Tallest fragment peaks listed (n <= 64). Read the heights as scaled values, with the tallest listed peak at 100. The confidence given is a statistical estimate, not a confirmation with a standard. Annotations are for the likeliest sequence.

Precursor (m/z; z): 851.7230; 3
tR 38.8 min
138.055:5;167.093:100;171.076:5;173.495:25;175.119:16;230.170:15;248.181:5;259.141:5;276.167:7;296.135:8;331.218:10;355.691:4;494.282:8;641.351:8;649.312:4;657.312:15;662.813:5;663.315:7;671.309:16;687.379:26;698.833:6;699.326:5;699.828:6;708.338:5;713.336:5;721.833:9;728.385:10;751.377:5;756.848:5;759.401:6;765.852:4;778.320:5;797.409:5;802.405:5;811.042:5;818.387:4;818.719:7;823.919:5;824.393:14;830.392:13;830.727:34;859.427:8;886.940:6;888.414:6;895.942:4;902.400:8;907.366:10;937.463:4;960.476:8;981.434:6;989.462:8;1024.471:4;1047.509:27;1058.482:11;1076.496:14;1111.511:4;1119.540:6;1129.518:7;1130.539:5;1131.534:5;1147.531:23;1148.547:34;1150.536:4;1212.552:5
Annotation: 175.12 [y1] | 276.17 [y2] | 751.38 [y7] | 1024.47 [y10] | 1111.51 [y11] | 1212.55 [y12] | 331.22 [b1] | 494.28 [b2] | 641.35 [b3] | 728.39 [b4] | 888.41 [b5] | 989.46 [b6] | 1076.50 [b7] | 1147.53 [b8] | 671.31 [b9++] | 721.83 [b10++] | 259.14 [y2-NH3] | 687.38 [y7-CH4SO] | 802.41 [y8-CH4SO] | 859.43 [y9-CH4SO] | 960.48 [y10-CH4SO] | 1047.51 [y11-CH4SO] | 1058.48 [b7-H2O] | 1129.52 [b8-H2O] | 1119.54 [a8] | 830.39 [parent-CH4SO+++] | 230.17 [whole tag] | 830.73 [parent-CH4SO+++ 13C]
Matches: {"[TMT6plex]-TYFSC[Carbamidomethyl]TSAH[Carbamidomethyl]TSTGDGTAM[Oxidation]VTR": "probable, 90%"}
Calculated monoisotopic mass: 2552.1474 Da
Neutral mass: 2552.147 Da
Stretches of unproven order: T12-D14, G15-V19

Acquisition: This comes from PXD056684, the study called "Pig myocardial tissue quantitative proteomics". Sample origin: Sus scrofa domesticus. Sample details: strain: Large White; material: myocardial tissue. The protease here was trypsin. Instrument and fragmentation method: Orbitrap Fusion, HCD.